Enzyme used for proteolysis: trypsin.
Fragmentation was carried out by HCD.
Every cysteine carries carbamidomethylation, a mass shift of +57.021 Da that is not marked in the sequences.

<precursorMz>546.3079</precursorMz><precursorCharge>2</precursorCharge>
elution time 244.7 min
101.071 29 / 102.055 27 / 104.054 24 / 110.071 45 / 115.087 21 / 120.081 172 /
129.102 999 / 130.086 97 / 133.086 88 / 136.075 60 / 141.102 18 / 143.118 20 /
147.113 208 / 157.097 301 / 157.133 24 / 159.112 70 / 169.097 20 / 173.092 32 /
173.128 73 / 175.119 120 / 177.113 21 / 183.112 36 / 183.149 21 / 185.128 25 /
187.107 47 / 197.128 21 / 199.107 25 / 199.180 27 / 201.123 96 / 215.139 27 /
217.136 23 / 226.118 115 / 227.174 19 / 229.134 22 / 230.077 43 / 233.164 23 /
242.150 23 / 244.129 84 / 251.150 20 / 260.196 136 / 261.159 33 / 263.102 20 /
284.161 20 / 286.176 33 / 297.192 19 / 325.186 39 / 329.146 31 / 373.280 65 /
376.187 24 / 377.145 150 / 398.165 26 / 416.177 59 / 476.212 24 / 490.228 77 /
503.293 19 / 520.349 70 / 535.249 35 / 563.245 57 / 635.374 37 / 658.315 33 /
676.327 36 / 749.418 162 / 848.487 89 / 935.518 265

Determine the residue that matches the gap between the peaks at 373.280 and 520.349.
Between the peaks lies a gap of 147.069, matching phenylalanine (F), for which the residue mass is 147.068.

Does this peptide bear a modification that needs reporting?
Yes, as follows: carbamylation on the N-terminus.

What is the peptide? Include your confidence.
(carb)-ISVNDFIIK (almost certain, 99%)

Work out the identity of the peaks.
imm F: 120.081
a1+: 129.102
y1-NH3+: 130.086
y1+: 147.113
b1+: 157.097
int. SV-CO: 159.112
int. SV-H2O: 169.097
int. SV: 187.107
int. II-CO: 199.180
b2-H2O+: 226.118
int. II: 227.174
int. ND: 230.077
int. FI-CO: 233.164
b2+: 244.129
y2+: 260.196
int. FI: 261.159
int. DF: 263.102
b3-H2O+: 325.186
int. VND: 329.146
y3+: 373.280
int. DFI: 376.187
int. NDF: 377.145
int. SVND: 416.177
int. VNDF: 476.212
int. NDFI: 490.228
y4+: 520.349
y5+: 635.374
y6+: 749.418
y7+: 848.487
y8+: 935.518

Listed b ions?
b1 and b2.